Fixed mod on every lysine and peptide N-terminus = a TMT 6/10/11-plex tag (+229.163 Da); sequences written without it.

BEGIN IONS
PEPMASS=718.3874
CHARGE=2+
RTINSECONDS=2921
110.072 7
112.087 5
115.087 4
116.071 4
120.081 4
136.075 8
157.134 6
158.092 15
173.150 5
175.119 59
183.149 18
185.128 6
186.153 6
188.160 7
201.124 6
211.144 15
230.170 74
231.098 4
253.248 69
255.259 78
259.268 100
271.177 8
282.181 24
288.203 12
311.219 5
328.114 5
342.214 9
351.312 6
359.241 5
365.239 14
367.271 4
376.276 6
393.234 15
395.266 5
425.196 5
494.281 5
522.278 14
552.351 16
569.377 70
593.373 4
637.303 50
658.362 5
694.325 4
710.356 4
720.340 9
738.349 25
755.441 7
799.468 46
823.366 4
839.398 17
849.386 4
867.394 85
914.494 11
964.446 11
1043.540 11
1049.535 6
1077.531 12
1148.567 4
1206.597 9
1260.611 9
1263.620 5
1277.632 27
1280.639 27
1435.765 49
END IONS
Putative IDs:
1. YEDTEPLALR - 99%
PTMs: only the fixed ones | Elemental formula: C61[13C]4H103N14[15N]O21 | Mass error: +3.1 ppm | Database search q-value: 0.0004 | Taxon: Pisum sativum
Interpreted peaks: y1 +R = 175.119; y2 +L = 288.203; y3 +A = 359.241; y5 +PL = 569.377; y7 +TE = 799.468; y8 +D = 914.494; y9 +E = 1043.540; b1 +Y = 393.234; b2 +E = 522.278; b3 +D = 637.303; b4 +T = 738.349; b5 +E = 867.394; b6 +P = 964.446; b7 +L = 1077.531; b8 +A = 1148.567; y1-17 = 158.092; y2-17 = 271.177; y3-17 = 342.214; y5-17 = 552.351; b4-18 = 720.340; b5-18 = 849.386; a1 = 365.239; a2 = 494.281; a4 = 710.356; a5 = 839.398; a7 = 1049.535; prec = 1435.765; internal LA-28 = 157.134; internal PL-28 = 183.149; internal LA = 185.128; internal PL = 211.144; internal TE = 231.098; internal PLA = 282.181; internal PLAL = 395.266; immonium R-17 = 112.087; immonium Y = 136.075; tag ion = 230.170

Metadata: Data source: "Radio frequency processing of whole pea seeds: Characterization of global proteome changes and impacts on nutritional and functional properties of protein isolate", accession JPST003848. This sample is of Lathyrus oleraceus subsp. oleraceus origin. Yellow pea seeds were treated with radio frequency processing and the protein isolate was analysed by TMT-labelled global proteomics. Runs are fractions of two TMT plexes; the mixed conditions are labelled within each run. Sample conditions: material: seed protein isolate. The protein sample was treated with trypsin for digestion. The instrument used was Q Exactive.